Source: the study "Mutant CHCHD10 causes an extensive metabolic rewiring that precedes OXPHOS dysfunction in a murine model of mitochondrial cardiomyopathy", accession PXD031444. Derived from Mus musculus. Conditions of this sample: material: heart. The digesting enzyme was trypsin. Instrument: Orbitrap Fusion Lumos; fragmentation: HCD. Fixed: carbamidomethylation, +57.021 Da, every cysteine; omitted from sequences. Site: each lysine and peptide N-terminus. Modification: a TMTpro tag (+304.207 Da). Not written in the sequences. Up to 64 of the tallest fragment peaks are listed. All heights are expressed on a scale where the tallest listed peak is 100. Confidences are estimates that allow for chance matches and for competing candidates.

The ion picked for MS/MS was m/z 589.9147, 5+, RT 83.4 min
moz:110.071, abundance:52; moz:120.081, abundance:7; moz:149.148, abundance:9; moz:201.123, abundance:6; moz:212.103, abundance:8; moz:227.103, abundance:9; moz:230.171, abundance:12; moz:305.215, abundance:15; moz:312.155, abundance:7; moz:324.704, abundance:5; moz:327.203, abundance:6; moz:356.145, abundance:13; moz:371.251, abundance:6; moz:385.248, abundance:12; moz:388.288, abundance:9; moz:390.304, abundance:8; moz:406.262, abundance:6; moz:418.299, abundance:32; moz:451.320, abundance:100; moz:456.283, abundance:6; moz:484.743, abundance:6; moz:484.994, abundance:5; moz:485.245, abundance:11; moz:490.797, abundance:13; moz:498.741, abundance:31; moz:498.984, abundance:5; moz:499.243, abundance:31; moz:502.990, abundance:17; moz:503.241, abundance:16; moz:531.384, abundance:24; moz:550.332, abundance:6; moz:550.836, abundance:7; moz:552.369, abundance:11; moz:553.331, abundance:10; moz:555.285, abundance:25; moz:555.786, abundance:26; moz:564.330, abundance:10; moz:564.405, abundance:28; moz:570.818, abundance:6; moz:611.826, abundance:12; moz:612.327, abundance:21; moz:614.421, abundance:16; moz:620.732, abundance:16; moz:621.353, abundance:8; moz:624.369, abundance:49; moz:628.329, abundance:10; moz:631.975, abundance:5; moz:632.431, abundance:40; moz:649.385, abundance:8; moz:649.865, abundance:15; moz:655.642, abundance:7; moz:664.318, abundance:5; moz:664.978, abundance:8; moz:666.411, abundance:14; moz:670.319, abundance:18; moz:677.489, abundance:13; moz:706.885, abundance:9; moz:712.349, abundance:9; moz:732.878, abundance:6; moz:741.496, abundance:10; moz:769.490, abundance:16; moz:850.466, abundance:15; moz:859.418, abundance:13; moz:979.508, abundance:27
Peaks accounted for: {"y1": 451.320, "y2": 564.405, "y3": 677.489, "b1": 418.299, "b2": 531.384, "b3": 632.431, "b4": 769.490, "b4^2": 385.248, "b6^2": 490.797, "b7^2": 564.330, "b8^2": 621.353, "b9^2": 649.865, "b10^2": 706.885, "b3-H2O": 614.421, "a1": 390.304, "a4": 741.496, "int PN": 212.103, "imm(H)": 110.071, "imm(F)": 120.081, "tag ion": 305.215}
Proposed peptide: IITHPNFNGNTLDNDIM[Oxidation]LIK with a calcium ion in place of two protons (+37.947 Da); the site is not settled [90%]
From protein: Trypsin (P00761)
Position in protein: 78-97
Organism: Sus scrofa